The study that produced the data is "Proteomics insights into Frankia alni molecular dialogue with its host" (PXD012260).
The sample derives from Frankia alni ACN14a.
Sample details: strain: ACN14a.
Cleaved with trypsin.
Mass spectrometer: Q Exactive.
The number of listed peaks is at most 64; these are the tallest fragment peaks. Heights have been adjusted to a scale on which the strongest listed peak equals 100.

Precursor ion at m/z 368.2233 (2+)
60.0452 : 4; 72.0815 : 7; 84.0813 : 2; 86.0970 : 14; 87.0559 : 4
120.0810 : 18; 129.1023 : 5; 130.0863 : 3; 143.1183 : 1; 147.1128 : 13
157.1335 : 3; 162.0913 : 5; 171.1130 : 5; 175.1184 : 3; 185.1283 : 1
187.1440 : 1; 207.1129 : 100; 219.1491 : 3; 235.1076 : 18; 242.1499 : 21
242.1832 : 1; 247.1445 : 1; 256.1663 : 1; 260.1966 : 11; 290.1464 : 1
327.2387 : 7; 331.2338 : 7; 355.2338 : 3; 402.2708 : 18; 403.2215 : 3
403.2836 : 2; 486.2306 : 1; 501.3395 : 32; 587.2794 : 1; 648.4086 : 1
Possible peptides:
1) SFVAAIK (prob. 99%)
Mods: none
Formula: C35H58N8O9
Intensity explained: 91%
Cleavages seen: 6 of 6
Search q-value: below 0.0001
Neutral mass: 734.432 Da
Peaks accounted for: 147.11 (y_1) | 260.20 (y_2) | 331.23 (y_3) | 402.27 (y_4) | 501.34 (y_5) | 648.41 (y_6) | 235.11 (b_2) | 129.10 (y_1-H2O) | 130.09 (y_1-NH3) | 60.05 (a_1) | 207.11 (a_2) | 143.12 (int. VA-CO) | 157.13 (int. AI-CO) | 171.11 (int. VA) | 185.13 (int. AI) | 219.15 (int. FV-CO) | 242.15 (int. VAA) | 247.14 (int. FV) | 256.17 (int. AAI) | 355.23 (int. VAAI) | 72.08 (imm. V) | 84.08 (imm. K-NH3) | 86.10 (imm. L/I) | 120.08 (imm. F)